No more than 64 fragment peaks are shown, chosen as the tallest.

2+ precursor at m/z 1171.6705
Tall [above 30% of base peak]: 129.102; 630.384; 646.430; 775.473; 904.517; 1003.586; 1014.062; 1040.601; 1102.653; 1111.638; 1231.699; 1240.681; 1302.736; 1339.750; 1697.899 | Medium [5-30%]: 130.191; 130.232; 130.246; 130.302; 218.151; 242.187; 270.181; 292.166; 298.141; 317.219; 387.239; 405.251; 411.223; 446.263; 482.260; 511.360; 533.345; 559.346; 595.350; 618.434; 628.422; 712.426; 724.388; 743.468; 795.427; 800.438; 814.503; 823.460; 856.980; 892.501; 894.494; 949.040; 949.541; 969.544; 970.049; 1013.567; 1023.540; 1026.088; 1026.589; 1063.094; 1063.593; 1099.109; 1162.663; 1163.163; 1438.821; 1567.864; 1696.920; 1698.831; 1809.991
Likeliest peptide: YKLKIEEVVEAPEAIALEVAK (very strong, 99%)
Monoisotopic mass: 2341.3145 Da
Backbone bonds with an ion: 17 of 20
Protein's organism: Methanococcus maripaludis
Measured neutral mass: 2341.326 Da
Order taken from the database: Y1-K2, P12-E13, A20-K21
Labelled peaks: 129.10 y_1-H2O; 218.15 y_2; 242.19 internal KL; 292.17 b_2; 298.14 internal EAP; 317.22 y_3; 387.24 b_3-H2O; 405.25 b_3; 411.22 internal PEAI; 446.26 y_4; 482.26 internal PEAIA; 533.35 b_4; 559.35 y_5; 595.35 internal PEAIAL; 618.43 a_5; 628.42 b_5-H2O; 630.38 y_6; 646.43 b_5; 743.47 y_7; 775.47 b_6; 800.44 b_14++; 814.50 y_8; 856.98 b_15++; 892.50 b_16++; 904.52 b_7; 949.04 b_17++; 949.54 b_17++ iso1; 969.54 y_18++; 970.05 y_18++ iso1; 1003.59 b_8; 1013.57 b_18++; 1014.06 b_18++ iso1; 1026.09 y_19++; 1026.59 y_19++ iso1; 1040.60 y_10; 1063.09 b_19++; 1063.59 b_19++ iso1; 1102.65 b_9; 1111.64 y_11; 1162.66 precursor-H2O++; 1163.16 precursor-NH3++; 1231.70 b_10; 1240.68 y_12; 1302.74 b_11; 1339.75 y_13; 1438.82 y_14; 1567.86 y_15; 1696.92 y_16; 1809.99 y_17

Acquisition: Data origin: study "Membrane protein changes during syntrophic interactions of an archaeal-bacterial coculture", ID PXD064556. The study's record names Nitratidesulfovibrio vulgaris str. Hildenborough and Methanococcus maripaludis S2. Conditions of this sample: treatment: monoculture; material: whole cells; medium: CCMA medium, anaerobic, 37 °C; time: stationary phase. Peptides were produced with trypsin as the protease. Setup: Orbitrap Exploris 480, HCD.